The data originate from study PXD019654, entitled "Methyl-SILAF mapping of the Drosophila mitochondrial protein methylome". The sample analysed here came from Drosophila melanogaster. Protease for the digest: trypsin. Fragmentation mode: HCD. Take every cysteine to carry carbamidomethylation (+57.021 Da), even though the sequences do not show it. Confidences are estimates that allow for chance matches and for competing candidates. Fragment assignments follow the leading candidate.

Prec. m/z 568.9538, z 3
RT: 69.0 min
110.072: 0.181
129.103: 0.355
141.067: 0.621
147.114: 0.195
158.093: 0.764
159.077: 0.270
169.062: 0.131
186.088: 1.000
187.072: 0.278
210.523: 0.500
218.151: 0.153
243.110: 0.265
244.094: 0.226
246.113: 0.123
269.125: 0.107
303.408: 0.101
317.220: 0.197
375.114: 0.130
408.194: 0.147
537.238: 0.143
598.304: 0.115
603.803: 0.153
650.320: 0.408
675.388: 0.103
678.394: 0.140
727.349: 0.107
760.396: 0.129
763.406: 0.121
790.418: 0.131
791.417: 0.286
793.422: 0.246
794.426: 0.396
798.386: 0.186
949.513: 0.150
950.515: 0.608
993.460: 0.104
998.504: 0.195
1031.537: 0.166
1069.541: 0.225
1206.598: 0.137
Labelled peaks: y1 +K at 147.114, y4 +YCK at 598.304, y5 +E at 727.349, y6 +A at 798.386, y8 +TV at 998.504, y9 +A at 1069.541, y10 +H at 1206.598, y10^2+ at 603.803, b2 +AD at 187.072, b3 +G at 244.094, y1-H2O at 129.103, b2-H2O at 169.062, a2 at 159.077, Imm-H at 110.072
Best candidate: ADGAAIHATVAEYCKK (99%)
Elemental formula: C73H117N21O24S; Explained intensity: 28%; Neutral mass: 1703.840 Da; Stretches of unproven order: A1-D2, A4-I6, T9-V10, Y13-K15